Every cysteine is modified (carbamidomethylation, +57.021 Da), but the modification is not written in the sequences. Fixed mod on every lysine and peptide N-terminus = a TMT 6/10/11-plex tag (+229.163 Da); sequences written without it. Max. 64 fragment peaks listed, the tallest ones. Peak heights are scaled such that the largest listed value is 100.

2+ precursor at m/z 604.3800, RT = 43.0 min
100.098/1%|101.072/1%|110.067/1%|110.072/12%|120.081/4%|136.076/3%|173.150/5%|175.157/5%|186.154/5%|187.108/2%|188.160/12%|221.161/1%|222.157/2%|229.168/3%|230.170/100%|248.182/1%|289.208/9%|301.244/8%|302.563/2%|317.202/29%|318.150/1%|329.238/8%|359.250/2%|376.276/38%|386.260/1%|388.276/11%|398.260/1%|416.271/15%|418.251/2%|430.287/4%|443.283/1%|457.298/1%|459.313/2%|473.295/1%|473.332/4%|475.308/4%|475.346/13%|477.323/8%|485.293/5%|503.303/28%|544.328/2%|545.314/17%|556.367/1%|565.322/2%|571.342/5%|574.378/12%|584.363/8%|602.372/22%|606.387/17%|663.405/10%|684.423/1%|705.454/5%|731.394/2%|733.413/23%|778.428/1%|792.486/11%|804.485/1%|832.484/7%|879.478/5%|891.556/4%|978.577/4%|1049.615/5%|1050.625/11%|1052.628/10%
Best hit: SVSVMVK [confident]
Chemical formula: C48[13C]8H100N10[15N]2O14S
Calculated mass: 1206.7412 Da
Precursor error: +3.5 ppm
Residues the ladder does not order: none
Peak identities: y1 +K (376.276); y2 +V (475.346); y3 +M (606.387); y4 +V (705.454); y5 +S (792.486); y6 +V (891.556); b1 +S (317.202); b2 +V (416.271); b3 +S (503.303); b4 +V (602.372); b5 +M (733.413); b6 +V (832.484); y1-NH3 (359.250); b2-H2O (398.260); b3-H2O (485.293); b4-H2O (584.363); a1 (289.208); a2 (388.276); a3 (475.308); a4 (574.378); a6 (804.485); internal VS (187.108); internal SVM (318.150); cleaved tag (230.170)

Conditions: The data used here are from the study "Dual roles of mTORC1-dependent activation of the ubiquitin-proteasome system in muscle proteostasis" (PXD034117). Sampled organism(s): Mus musculus. Experimental condition: material: skeletal muscle. Peptides were generated by digestion with trypsin. What were the spectra measured on? Q Exactive HF.